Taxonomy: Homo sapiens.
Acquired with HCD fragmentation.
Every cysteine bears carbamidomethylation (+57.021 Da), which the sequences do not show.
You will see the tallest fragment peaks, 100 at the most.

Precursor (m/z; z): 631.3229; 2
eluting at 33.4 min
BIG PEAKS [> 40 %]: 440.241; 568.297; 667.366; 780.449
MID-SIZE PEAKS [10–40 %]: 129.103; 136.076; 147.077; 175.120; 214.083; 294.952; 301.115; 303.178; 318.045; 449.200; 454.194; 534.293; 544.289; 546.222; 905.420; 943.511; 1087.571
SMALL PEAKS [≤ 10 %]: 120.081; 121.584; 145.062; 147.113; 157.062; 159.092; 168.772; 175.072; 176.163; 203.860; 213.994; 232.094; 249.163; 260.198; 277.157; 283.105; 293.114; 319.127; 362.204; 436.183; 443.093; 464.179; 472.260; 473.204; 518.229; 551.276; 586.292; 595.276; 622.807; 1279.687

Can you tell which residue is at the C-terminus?
Arginine [R].

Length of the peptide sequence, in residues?
Number of residues: 11.

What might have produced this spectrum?
SSGSYLVQHQR
ID confidence: near certain

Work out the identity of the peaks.
136.076 is Y immonium | 145.062 is SG internal | 147.077 is a2 | 157.062 is b2-H2O | 175.072 is b2 | 175.120 is y1 | 214.083 is b3-H2O | 232.094 is b3 | 249.163 is YL-CO internal | 277.157 is YL internal | 301.115 is b4-H2O | 303.178 is y2 | 319.127 is b4 | 440.241 is y3 | 464.179 is b5-H2O | 472.260 is y7++ | 544.289 is y9++ | 551.276 is y4-NH3 | 568.297 is y4 | 595.276 is b6 | 622.807 is parent-NH3++ | 667.366 is y5 | 780.449 is y6 | 943.511 is y7 | 1087.571 is y9

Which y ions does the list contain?
y1, y2, y3, y4, y5, y6, y7 and y9.